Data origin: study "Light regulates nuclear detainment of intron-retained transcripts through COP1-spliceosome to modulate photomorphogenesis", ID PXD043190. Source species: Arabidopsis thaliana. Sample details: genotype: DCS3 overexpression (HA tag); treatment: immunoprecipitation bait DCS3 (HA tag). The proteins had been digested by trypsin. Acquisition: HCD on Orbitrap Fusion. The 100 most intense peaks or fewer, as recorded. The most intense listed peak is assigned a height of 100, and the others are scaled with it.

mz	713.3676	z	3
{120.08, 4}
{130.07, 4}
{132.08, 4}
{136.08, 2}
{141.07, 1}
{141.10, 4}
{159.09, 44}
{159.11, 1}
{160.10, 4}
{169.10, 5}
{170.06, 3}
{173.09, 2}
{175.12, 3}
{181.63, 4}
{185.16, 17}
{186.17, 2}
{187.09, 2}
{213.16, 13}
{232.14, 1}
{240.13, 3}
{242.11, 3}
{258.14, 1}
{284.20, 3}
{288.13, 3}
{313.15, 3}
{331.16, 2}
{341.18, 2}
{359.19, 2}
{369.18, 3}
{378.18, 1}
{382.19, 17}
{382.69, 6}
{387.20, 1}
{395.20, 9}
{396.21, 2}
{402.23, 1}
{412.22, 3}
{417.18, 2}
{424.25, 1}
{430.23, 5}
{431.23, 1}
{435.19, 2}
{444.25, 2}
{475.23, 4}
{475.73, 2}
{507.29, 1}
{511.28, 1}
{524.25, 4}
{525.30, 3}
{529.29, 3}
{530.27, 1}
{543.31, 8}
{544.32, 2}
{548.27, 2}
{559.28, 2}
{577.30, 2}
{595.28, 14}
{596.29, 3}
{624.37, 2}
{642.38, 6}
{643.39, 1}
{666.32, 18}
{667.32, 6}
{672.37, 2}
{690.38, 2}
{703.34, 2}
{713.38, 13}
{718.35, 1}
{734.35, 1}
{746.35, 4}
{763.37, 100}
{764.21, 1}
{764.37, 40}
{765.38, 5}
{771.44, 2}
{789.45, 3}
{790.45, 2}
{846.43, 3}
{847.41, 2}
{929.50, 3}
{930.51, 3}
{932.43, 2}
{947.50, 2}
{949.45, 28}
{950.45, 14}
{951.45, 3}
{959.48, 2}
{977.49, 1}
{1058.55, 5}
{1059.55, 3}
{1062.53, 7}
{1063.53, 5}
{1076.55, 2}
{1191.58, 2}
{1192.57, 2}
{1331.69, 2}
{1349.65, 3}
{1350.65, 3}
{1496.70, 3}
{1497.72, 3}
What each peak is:
y7	763.37
immonium W	159.09
y7 isotope	764.37
y8	949.45
y6	666.32
y7++	382.19
a2	185.16
y8 isotope	950.45
y5	595.28
b2	213.16
y3	395.20
b6	543.31
y9	1062.53
y7++ isotope	382.69
b7	642.38
y6 isotope	667.32
y9 isotope	1063.53
int(PA)	169.10
b11-H2O	1058.55
y7 2nd isotope	765.38
immonium F	120.08
immonium W isotope	160.10
y7-NH3	746.35
int(PA-CO)	141.10
y4	524.25
y8++	475.23
b6-H2O	525.30
b8	789.45
y13	1496.70
y5 isotope	596.29
y12	1349.65
int(PAA)	240.13
y12 isotope	1350.65
y1	175.12
b3	284.20
b11-H2O isotope	1059.55
b10-H2O isotope	930.51
int(PAAE)	369.18
b10-H2O	929.50
y8 2nd isotope	951.45
y13 isotope	1497.72
y10	1191.58
y8++ isotope	475.73
b7-H2O	624.37
b8-H2O	771.44
y3 isotope	396.21
y8-NH3	932.43
b8 isotope	790.45
immonium Y	136.08
int(AT)	173.09
b6 isotope	544.32
int(ATSA)	331.16
int(TSAV)	359.19
int(FGTE)	435.19
a2 isotope	186.17
y2	232.14
int(SAV)	258.14
y3-NH3	378.18
b7 isotope	643.39
Sequence: VIATSAVFGTEIWPAAEYGR (almost certain, 99%)
Elemental formula: C99H148N24O29
Calculated monoisotopic mass: 2137.0844 Da
Explained intensity: 83%
Cleavages seen: 15 of 19
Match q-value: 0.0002
Precursor neutral mass: 2137.081 Da